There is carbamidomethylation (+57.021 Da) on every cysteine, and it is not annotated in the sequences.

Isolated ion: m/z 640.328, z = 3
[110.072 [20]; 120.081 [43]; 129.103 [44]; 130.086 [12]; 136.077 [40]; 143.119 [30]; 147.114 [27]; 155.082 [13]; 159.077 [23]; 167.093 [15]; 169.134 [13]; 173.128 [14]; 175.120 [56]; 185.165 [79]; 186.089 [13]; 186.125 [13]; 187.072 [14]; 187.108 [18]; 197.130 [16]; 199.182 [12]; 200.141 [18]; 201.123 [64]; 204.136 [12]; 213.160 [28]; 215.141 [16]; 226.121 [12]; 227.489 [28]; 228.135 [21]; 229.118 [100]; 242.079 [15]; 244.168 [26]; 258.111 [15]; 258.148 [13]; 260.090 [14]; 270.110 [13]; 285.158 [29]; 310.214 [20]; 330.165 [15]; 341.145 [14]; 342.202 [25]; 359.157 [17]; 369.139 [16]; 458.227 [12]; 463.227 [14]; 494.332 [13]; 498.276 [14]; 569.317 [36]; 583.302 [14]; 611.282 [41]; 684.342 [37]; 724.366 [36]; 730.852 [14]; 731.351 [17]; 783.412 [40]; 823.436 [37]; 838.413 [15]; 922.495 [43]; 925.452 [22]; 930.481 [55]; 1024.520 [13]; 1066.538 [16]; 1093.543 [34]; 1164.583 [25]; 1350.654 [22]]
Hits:
1) VEIVQGEAYFVDAHSVR (0.99)
Mods: none
Elemental formula: C86H131N23O27
Share of listed intensity explained: 56%
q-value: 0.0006
Stretches of unproven order: V1-E2, V4-E7, H14-V16
Interpreted peaks: 110.072: H immonium, 120.081: F immonium, 136.077: Y immonium, 159.077: int GE-CO, 175.120: y1, 185.165: int IV-CO, 186.089: int QG, 187.072: int GE, 187.108: int SV, 200.141: int VQ-CO, 201.123: a2, 213.160: int IV, 228.135: int VQ, 229.118: b2, 258.111: int GEA, 285.158: y5^2+, 342.202: b3, 498.276: y4, 569.317: y5, 684.342: y6, 730.852: y13-H2O^2+, 731.351: y13-NH3^2+, 783.412: y7, 930.481: y8, 1093.543: y9, 1164.583: y10, 1350.654: b12

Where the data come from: Protein digestion was performed with trypsin. Spectra from Q Exactive HF, fragmentation method HCD.